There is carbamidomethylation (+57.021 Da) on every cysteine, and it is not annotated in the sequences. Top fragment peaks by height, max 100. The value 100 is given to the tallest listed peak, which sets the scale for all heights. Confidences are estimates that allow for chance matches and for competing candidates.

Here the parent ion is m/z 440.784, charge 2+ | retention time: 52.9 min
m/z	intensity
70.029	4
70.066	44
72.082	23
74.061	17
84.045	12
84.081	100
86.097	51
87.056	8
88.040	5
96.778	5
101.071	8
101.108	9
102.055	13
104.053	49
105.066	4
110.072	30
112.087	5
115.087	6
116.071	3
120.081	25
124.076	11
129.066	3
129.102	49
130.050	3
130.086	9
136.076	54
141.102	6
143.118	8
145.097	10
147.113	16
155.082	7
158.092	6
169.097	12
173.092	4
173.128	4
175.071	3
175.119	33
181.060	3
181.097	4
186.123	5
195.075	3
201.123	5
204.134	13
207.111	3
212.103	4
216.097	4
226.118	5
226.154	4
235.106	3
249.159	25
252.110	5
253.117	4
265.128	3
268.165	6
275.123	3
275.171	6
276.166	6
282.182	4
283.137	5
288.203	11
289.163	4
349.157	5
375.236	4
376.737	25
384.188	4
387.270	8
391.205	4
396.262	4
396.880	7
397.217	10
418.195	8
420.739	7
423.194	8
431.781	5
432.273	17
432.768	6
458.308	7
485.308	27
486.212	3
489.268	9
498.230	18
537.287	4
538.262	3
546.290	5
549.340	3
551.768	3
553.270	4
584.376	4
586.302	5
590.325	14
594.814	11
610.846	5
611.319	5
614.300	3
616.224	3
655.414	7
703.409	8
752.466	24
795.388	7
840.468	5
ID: KAPRRPR
Probability correct: 0.80
Annotated peaks: Imm-P 70.066 | Imm-K-NH3 84.081 | a1+ 101.108 | Imm-R-NH3 112.087 | y1-NH3+ 158.092 | y1+ 175.119 | y6++ 376.737 | prec-H2O++ 431.781 | prec-NH3++ 432.273 | y4+ 584.376 | y6+ 752.466

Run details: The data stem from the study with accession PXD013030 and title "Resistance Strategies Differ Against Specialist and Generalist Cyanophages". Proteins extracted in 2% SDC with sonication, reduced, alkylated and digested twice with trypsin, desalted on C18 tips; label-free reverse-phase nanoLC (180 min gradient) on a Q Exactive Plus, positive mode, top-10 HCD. Conditions of this sample: organism: Synechococcus; treatment: cyanophage infection. enzyme=trypsin. Method used for fragmentation: HCD.